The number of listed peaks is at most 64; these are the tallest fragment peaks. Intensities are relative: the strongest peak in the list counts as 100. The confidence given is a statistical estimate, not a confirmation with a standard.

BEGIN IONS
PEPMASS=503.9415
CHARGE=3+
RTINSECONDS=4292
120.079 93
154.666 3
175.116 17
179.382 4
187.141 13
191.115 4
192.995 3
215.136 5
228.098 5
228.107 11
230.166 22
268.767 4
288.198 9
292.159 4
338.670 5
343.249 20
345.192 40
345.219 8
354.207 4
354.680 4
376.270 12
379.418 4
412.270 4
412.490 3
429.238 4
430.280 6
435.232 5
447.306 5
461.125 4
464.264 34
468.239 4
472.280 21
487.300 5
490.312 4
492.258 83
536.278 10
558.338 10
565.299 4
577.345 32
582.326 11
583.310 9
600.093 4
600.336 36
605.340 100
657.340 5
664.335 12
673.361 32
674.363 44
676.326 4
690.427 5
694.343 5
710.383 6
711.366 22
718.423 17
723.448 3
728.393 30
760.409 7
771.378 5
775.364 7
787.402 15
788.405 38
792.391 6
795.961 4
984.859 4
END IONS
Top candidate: (tmt)-DFLLQQTM(ox)LR
Confidence: near certain
Mods: a TMT 6/10/11-plex tag on the N-terminus and oxidation on M8
Calculated mass: 1508.8224 Da
Error: -13.0 ppm
Matched intensity: 61%
Protein's organism: Mus musculus
Measured neutral mass: 1508.803 Da
Peak labels:
imm(F)	120.08
y1	175.12
whole tag	230.17
y2	288.20
b1	345.19
y3	435.23
a2	464.26
y4-CH4SO	472.28
b2	492.26
y4	536.28
a3	577.35
y9²⁺	583.31
y5-CH4SO	600.34
b3	605.34
y5	664.34
a4	690.43
b4	718.42
y6-CH4SO	728.39
y6-NH3	775.36
y6	792.39

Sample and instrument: Derived from Mus musculus. Recorded for this sample: run type: fraction series; material: striatum; mixed conditions: vehicle + L-dopa and sitagliptin + L-dopa; fraction: fraction 11. The protease here was trypsin. Instrument and fragmentation method: Orbitrap Exploris 240, HCD.